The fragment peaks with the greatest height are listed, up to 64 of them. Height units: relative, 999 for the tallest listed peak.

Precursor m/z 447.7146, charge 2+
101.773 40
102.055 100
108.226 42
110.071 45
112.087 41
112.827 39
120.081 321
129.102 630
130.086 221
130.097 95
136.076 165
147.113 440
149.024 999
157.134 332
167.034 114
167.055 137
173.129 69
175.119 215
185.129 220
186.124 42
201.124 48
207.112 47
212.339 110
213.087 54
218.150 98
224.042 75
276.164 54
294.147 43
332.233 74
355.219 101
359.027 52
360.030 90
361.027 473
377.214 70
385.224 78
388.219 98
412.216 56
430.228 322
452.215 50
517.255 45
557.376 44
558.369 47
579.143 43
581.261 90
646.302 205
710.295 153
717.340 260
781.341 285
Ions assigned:
| m/z | ion |
|---|---|
| 147.113 | y1 |
| 294.147 | y2 |
| 452.215 | y4 |
| 581.261 | y5 |
| 710.295 | y6 |
| 781.341 | y7 |
| 185.129 | b2 |
| 129.102 | y1-H2O |
| 130.086 | y1-NH3 |
| 388.219 | y4-CH4SO |
| 646.302 | y6-CH4SO |
| 717.340 | y7-CH4SO |
| 157.134 | a2 |
| 102.055 | immonium E |
Best match: IAEETGM(+15.99)K
Confidence: 0.99
Also possible: none found
Modified residues: oxidation on M7
Molecular formula: C36H63N9O15S
Calculated mass: 893.4164 Da
Mass error: -2.0 ppm
Explained intensity: 42%
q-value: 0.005
Protein match: Ribonuclease J2 (rnjB, O31760)
Protein positions: 402-409
Taxon: Bacillus subtilis
Order not shown by the fragments: T5-G6

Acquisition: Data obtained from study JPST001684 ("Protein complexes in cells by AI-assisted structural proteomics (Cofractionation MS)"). The sample derives from Bacillus subtilis subsp. subtilis str. 168. Protease: trypsin. The measurements were made on Q Exactive.